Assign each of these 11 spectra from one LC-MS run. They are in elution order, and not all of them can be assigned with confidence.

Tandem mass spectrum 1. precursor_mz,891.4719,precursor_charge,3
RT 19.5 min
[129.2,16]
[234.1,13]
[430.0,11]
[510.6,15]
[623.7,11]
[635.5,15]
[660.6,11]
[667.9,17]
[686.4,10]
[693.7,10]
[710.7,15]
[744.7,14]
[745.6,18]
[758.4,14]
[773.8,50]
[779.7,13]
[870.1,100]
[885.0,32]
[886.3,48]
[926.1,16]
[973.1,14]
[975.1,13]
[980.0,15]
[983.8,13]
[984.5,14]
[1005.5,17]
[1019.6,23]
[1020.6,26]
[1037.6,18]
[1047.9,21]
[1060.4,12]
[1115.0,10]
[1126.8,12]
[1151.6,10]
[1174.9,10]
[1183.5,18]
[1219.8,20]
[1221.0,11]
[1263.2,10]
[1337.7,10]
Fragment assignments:
234.1 → y2
1019.6 → y10
667.9 → y13 2+
744.7 → y15 2+
773.8 → y16 2+
975.1 → y20 2+
1126.8 → b11
1183.5 → b12
1337.7 → b14
1037.6 → b21 2+
1115.0 → b23 2+
1219.8 → b25 2+
1263.2 → b26 2+
129.2 → y1-H2O
1221.0 → y25-H2O 2+
660.6 → b14-H2O 2+
885.0 → prec-H2O 3+
Assignment: IVAERPGTNSTGPGPM(ox)APPRAPGPLSK via the M+1 peak
Probability: 90%
Other possibilities: none close
Organism: Mus musculus
Neutral mass: 2671.394 Da (M+1 peak)
Residues whose order the peaks leave open: I1-G7, T8-T11, P13-G14, P15-A17, P18-A21, P22-G23, P24-L25

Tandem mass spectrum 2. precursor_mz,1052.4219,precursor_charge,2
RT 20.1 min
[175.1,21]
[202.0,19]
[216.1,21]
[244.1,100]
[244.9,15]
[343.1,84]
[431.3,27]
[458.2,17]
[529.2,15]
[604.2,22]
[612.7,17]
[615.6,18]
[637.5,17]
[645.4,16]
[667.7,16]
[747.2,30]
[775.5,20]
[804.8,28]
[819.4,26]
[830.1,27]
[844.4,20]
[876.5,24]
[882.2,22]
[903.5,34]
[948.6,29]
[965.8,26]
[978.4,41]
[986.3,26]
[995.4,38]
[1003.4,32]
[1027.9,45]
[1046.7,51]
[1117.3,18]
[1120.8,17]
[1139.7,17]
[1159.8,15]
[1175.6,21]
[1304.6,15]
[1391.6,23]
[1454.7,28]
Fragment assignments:
995.4 → y18 2+
244.1 → b2
343.1 → b3
202.0 → y2-H2O
431.3 → y4-H2O
604.2 → y6-NH3
1175.6 → y11-H2O
1304.6 → y12-H2O
1391.6 → y13-H3PO4
747.2 → y14-H3PO4 2+
775.5 → y15-H3PO4 2+
882.2 → y17-H3PO4 2+
830.1 → b16-H3PO4 2+
216.1 → a2
819.4 → y8-H2O or b15-H2O 2+
986.3 → b18 2+ or y18-H2O 2+
1003.4 → prec-H3PO4 2+
Assignment: NEVNGTS(ph)EDIKSEGDTQSN
Probability: 40%
Other possibilities: NEVNGTSEDIKSEGDTQS(ph)N 35%; NEVNGTSEDIKS(ph)EGDTQSN 10%
Organism: Mus musculus
Neutral mass: 2102.829 Da

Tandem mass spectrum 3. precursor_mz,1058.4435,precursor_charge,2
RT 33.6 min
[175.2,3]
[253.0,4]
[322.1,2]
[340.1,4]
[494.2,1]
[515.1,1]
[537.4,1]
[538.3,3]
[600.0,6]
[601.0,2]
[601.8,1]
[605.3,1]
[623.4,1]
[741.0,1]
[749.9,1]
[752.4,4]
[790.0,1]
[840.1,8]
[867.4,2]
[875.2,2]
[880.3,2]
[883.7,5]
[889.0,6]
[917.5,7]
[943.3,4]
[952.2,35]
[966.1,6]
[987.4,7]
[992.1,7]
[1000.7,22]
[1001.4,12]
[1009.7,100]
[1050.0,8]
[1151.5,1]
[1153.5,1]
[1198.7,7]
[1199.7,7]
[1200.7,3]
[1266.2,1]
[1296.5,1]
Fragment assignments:
175.2 → y1
623.4 → y4
752.4 → y5
867.4 → y6
889.0 → y14 2+
1000.7 → y16 2+
253.0 → b2
340.1 → b3
538.3 → b5
1198.7 → y9-NH3
840.1 → y14-H3PO4 2+
883.7 → y15-H3PO4 2+
952.2 → y16-H3PO4 2+
992.1 → y16-H2O 2+
1151.5 → b11-H3PO4
1009.7 → prec-H3PO4 2+
Assignment: DHSPTPS(ph)VFNSDEERYR
Probability: 40%
Other possibilities: DHSPTPSVFNS(ph)DEERYR 40%; DHSPT(ph)PSVFNSDEERYR 15%
Organism: Mus musculus
Neutral mass: 2114.872 Da

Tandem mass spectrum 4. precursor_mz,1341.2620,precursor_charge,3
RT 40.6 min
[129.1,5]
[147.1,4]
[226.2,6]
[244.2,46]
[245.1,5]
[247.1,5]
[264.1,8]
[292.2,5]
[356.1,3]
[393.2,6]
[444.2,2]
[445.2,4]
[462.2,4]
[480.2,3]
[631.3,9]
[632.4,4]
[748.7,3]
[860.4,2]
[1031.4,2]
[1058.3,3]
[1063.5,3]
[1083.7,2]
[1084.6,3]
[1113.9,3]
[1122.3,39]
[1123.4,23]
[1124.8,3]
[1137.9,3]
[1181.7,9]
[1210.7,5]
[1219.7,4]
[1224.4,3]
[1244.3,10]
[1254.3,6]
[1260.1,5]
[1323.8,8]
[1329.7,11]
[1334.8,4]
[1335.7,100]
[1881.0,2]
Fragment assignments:
147.1 → y1
244.2 → y2
631.3 → y7
860.4 → y10
1031.4 → y20 2+
1181.7 → y33 3+
1244.3 → y35 3+
292.2 → b2
393.2 → b3
480.2 → b4
1063.5 → b9
129.1 → y1-H2O
226.2 → y2-H2O
462.2 → b4-H2O
264.1 → a2
632.4 → y7 13C
Assignment: QYTSPEEIDAQLQAEKQKANEEDEQEEGGDGASGDPK via the M+1 peak
Probability: 75%
Other possibilities: QYTSPEEIDAQLQAEKQ(deam)KANEEDEQEEGGDGASGDPK 5%
Neutral mass: 4020.764 Da (M+1 peak)

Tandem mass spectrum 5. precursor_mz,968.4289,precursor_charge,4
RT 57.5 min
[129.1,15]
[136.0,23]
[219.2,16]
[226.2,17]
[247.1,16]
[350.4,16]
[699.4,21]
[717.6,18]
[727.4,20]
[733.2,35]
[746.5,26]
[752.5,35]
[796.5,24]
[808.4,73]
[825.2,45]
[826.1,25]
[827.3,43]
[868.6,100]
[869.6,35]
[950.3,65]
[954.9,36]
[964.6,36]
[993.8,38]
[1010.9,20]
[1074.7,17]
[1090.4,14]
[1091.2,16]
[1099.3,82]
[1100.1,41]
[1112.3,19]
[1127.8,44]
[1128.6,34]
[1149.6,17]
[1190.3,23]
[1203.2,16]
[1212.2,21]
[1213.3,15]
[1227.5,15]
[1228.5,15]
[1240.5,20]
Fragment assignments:
699.4 → y6
350.4 → y6 2+
717.6 → y14 2+
825.2 → y17 2+
868.6 → y18 2+
950.3 → y19 2+
993.8 → y20 2+
1099.3 → y22 2+
733.2 → y22 3+
1127.8 → y23 2+
752.5 → y23 3+
1240.5 → y26 2+
827.3 → y26 3+
247.1 → b2
1112.3 → b9
1227.5 → b10
219.2 → a2
796.5 → y16 2+ or y7-H2O
808.4 → y25 3+ or b14 2+
136.0 → imm. Y
Assignment: FVAYDEEEEDYGPAGPNSYSGSAGTAVGAYDAPREAR via the M+2 peak
Probability: 80%
Other possibilities: FVAYDEEEEDYGPAGPN(deam)SYSGSAGTAVGAYDAPREAR via the M+1 peak 5%
Organism: Mus musculus
Neutral mass: 3869.686 Da (M+2 peak)

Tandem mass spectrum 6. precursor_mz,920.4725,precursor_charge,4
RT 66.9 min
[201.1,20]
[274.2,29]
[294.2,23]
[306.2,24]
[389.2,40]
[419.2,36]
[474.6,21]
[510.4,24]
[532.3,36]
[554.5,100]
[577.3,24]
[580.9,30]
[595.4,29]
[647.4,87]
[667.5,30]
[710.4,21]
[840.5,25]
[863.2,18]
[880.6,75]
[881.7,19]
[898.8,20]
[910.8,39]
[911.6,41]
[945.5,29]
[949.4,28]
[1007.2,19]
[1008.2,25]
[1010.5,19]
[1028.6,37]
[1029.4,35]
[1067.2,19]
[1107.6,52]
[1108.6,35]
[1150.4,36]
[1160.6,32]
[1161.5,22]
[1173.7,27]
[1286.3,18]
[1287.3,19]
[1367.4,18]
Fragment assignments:
510.4 → y4
306.2 → y5 2+
710.4 → y6
1010.5 → y9
1107.6 → y10
554.5 → y10 2+
667.5 → y12 2+
1367.4 → y27 2+
1028.6 → y31 3+
294.2 → b3
595.4 → b6
945.5 → b10
1067.2 → b23 2+
1286.3 → b27 2+
577.3 → b6-H2O
1108.6 → y10 13C
Assignment: GHVVTTPPGVPGPVAALHVMGGTPDPEPGGWVTPHTR via the M+1 peak
Probability: 90%
Other possibilities: none close
Organism: Mus musculus
Neutral mass: 3677.861 Da (M+1 peak)
Residues whose order the peaks leave open: G1-V3, V4-T6, P7-V10, P11-T23, P24-D25, P26-E27, G29-W31, P34-R37

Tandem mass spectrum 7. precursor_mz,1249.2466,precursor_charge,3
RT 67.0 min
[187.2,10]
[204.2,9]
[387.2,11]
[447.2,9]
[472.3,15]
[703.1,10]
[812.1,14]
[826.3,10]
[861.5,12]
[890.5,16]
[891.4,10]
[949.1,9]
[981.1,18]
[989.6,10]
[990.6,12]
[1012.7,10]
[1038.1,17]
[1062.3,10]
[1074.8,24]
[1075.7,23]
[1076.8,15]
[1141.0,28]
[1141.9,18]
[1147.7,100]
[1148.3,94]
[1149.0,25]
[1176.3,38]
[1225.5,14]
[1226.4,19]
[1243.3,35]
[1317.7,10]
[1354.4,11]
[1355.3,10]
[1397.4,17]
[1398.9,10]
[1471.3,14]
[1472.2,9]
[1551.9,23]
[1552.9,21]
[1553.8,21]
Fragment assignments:
204.2 → y2
447.2 → y5
890.5 → y9
989.6 → y10
812.1 → y16 2+
861.5 → y17 2+
1012.7 → b19 2+
1062.3 → b20 2+
1148.3 → b33 3+
187.2 → y2-NH3
981.1 → y19-H2O 2+
1243.3 → prec-H2O 3+
891.4 → y9 13C
Assignment: GVIMSAHSLTDSSSDFMEQVSTSNEDVSLKDGSVGK via the M+1 peak
Probability: 55%
Other possibilities: none close
Neutral mass: 3744.718 Da (M+1 peak)

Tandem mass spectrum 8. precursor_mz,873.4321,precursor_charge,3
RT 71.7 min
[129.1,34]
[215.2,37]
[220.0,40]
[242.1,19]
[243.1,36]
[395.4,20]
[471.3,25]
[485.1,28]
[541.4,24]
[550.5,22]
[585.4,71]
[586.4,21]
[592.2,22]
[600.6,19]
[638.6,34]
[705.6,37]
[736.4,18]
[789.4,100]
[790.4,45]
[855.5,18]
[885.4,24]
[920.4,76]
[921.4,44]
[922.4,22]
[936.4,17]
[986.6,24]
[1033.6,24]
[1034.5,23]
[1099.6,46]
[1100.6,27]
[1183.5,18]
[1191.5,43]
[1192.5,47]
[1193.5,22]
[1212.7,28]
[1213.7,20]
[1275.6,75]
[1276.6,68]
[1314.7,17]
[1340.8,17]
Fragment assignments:
789.4 → y7
395.4 → y7 2+
920.4 → y8
1033.6 → y9
1191.5 → y11
242.1 → b2
585.4 → b5
1314.7 → b11
129.1 → y1-H2O
1183.5 → b10-H2O
705.6 → b12-H2O 2+
586.4 → b5 13C
790.4 → y7 13C
921.4 → y8 13C
Assignment: LKN(deam)DIEEQETLLGTIMPEEESAK
Probability: 40%
Other possibilities: LKNDIEEQ(deam)ETLLGTIMPEEESAK 35%
Neutral mass: 2617.274 Da

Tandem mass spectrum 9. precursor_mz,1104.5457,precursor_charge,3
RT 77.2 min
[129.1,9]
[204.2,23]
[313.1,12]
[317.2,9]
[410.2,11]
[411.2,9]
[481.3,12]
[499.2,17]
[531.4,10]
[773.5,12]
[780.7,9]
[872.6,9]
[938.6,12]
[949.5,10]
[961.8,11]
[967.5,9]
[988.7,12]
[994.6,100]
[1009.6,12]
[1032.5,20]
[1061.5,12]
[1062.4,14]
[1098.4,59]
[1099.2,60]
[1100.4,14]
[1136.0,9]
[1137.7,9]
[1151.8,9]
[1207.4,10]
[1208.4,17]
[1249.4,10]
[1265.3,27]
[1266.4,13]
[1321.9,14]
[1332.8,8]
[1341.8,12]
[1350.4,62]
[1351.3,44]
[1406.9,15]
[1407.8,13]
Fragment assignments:
204.2 → y2
317.2 → y3
531.4 → y5
773.5 → y7
872.6 → y8
1009.6 → y9
1137.7 → y10
780.7 → y13 2+
938.6 → y16 2+
1207.4 → y21 2+
1265.3 → y22 2+
1321.9 → y23 2+
1350.4 → y24 2+
1406.9 → y25 2+
994.6 → y27 3+
1032.5 → y28 3+
1061.5 → y29 3+
499.2 → b5
1151.8 → b21 2+
129.1 → y1-H2O
313.1 → b3-H2O
410.2 → b4-H2O
481.3 → b5-H2O
1098.4 → prec-H2O 3+
Assignment: ESNPALGIDCLHKGSNDMQYQHVIETLIGK via the M+1 peak
Probability: 95%
Other possibilities: none close
Organism: Mus musculus
Neutral mass: 3310.615 Da (M+1 peak)
Residues whose order the peaks leave open: P4-A5, C10-G14, S15-D17, M18-Y20, I24-E25, T26-L27, G29-K30

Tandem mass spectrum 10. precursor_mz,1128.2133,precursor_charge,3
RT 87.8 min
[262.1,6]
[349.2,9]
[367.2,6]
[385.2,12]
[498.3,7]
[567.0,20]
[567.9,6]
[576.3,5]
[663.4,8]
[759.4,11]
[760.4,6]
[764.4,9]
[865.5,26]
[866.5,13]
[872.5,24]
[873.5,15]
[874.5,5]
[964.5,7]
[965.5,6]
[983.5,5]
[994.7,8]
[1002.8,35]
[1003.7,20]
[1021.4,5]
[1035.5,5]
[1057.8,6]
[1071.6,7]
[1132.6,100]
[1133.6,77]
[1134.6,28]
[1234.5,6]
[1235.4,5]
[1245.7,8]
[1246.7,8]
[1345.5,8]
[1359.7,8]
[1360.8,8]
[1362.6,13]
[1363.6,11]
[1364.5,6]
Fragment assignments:
262.1 → y2
349.2 → y3
576.3 → y6
663.4 → y7
764.4 → y8
865.5 → y9
964.5 → y10
1035.5 → y11
1132.6 → y12
567.0 → y12 2+
1245.7 → y13
1359.7 → y14
1002.8 → y20 2+
1246.7 → y25 2+
1057.8 → y21-H2O 2+
385.2 → b4-NH3
498.3 → b6-H2O
866.5 → y9 13C
965.5 → y10 13C
1133.6 → y12 13C
Assignment: LNSSGGGDSDM(ox)AAAQPGTEIFNLPAVTTSGAVSSR via the M+1 peak
Probability: 55%
Other possibilities: LN(deam)SSGGGDSDM(ox)AAAQPGTEIFNLPAVTTSGAVSSR 15%; LNSSGGGDSDMAAAQP(ox)GTEIFNLPAVTTSGAVSSR via the M+1 peak 15%
Organism: Mus musculus
Neutral mass: 3381.618 Da (M+1 peak)

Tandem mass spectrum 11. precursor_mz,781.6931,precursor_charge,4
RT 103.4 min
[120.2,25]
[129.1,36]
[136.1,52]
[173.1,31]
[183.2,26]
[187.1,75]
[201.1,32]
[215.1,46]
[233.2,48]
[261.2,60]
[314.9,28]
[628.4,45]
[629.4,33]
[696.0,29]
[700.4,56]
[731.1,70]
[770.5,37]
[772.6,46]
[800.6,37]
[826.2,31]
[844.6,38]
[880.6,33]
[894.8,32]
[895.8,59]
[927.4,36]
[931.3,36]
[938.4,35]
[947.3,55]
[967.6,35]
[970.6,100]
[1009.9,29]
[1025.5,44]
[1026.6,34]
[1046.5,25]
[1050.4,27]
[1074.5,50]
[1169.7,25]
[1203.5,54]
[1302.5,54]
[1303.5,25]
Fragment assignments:
261.2 → y2
1046.5 → y10
731.1 → y14 2+
844.6 → y16 2+
894.8 → y17 2+
215.1 → b2
1025.5 → b9
1203.5 → b22 2+
129.1 → y1-H2O
187.1 → a2
700.4 → y20 3+ or y7-NH3
1026.6 → b9 13C
Assignment: TLAVERLLEPLVTQVTTLVNTNSKGPSNK via the M+1 peak
Probability: 90%
Other possibilities: none close
Organism: Mus musculus
Neutral mass: 3122.743 Da (M+1 peak)
Residues whose order the peaks leave open: T1-L2, A3-E9, P10-V12, Q14-V15, T16-V19, N20-N22, S23-S27, N28-K29

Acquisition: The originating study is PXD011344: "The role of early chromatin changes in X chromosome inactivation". Sample: Mus musculus. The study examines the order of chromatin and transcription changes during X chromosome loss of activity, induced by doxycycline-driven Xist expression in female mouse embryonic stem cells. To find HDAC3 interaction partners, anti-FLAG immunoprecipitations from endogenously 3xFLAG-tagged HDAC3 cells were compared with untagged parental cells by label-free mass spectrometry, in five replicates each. Nuclear extracts, anti-FLAG M2 magnetic bead IP, on-bead trypsin/LysC digestion, C18 StageTip desalting; nano-LC on 50 cm C18 column, 100 min gradient, Orbitrap Fusion with HCD fragmentation and ion trap MS2; label-free quantification. Sample conditions: strain: TX1072 female embryonic stem cell line or derived clone; material: embryonic stem cell nuclear extract; extract: anti-FLAG immunoprecipitation, on-bead digest. The protease here was trypsin. How were the spectra acquired? On Orbitrap Fusion, using HCD. Fragment masses are of low resolution, good to about 0.5 m/z.